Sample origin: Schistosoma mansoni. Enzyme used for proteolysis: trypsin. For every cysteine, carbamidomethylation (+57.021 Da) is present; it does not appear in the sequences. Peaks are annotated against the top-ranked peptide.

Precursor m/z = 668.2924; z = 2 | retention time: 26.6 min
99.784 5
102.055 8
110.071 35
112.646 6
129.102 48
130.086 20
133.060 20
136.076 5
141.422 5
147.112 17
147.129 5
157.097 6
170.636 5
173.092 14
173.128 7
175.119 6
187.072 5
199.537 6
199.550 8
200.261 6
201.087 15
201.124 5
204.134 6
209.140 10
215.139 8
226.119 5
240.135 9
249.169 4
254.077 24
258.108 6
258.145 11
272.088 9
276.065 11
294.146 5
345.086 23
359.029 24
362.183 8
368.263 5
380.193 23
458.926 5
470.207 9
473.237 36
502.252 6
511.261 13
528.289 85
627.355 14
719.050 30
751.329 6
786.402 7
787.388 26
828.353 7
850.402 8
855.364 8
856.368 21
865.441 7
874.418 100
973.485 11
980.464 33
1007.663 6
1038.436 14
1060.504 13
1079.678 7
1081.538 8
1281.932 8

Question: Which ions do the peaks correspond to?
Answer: y1 +R = 175.119 | y4 +PQQ = 528.289 | y5 +V = 627.355 | y6 +C = 787.388 | y7 +S = 874.418 | y8 +V = 973.485 | b2 +DC = 276.065 | y4-NH3 = 511.261 | b3-H2O = 345.086

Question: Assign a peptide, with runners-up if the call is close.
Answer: DCSVSCVPQQR (confident, 99%)
Another precursor seems to contribute: GVTVDTYKPGDGK [z=2] - y1 = 147.112 | b2 = 157.097 | y2 = 204.134 | b3 = 258.145 | y5 = 473.237 | y8 = 865.441 | y9 = 980.464